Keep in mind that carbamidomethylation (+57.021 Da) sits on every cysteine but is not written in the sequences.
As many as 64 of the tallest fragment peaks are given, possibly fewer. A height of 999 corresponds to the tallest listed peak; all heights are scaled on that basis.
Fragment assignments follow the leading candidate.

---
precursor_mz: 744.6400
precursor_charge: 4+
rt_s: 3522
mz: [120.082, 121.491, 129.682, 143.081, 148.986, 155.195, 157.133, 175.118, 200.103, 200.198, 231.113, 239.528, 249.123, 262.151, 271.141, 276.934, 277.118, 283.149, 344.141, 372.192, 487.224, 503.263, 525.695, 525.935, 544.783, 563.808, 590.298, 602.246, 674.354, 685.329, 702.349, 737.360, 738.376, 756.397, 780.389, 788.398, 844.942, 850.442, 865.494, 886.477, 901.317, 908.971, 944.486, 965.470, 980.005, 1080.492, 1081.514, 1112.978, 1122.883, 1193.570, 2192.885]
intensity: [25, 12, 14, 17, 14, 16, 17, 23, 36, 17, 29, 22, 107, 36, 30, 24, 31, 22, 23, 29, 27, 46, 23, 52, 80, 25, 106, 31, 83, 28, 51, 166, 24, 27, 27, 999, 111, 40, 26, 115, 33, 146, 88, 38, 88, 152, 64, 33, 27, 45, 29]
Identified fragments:
imm F: 120.082
AA internal: 143.081
a(2): 157.133
y(1): 175.118
AQ internal: 200.103
y(2): 262.151
AAQ internal: 271.141
QNFL internal: 503.263
y(14)^3: 525.935
y(12)^2: 674.354
b(6)-NH3: 685.329
b(6): 702.349
y(14)^2: 788.398
y(15)^2: 844.942
b(8): 886.477
y(16)^2: 908.971
y(17)^2: 944.486
y(18)^2: 980.005
Best candidate: ALQQNFLAMAAQLPMSIRINSQASESR
Est. probability: 0.90
Modifications: none
Monoisotopic mass: 2974.5117 Da
Precursor error: +6.4 ppm
Share of listed intensity explained: 59%
Bonds covered: 10 of 26
Protein match: AT-rich interactive domain-containing protein 3A (ARID3A, Q99856)
Protein positions: 477-503
Taxon: Homo sapiens
Neutral mass: 2974.531 Da
Order not fixed by the main ion series: A1-F6, L7-A8, P14-M15, S16-E25

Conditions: This one is from Homo sapiens. The digest was prepared with trypsin. Fragment ions were generated by HCD.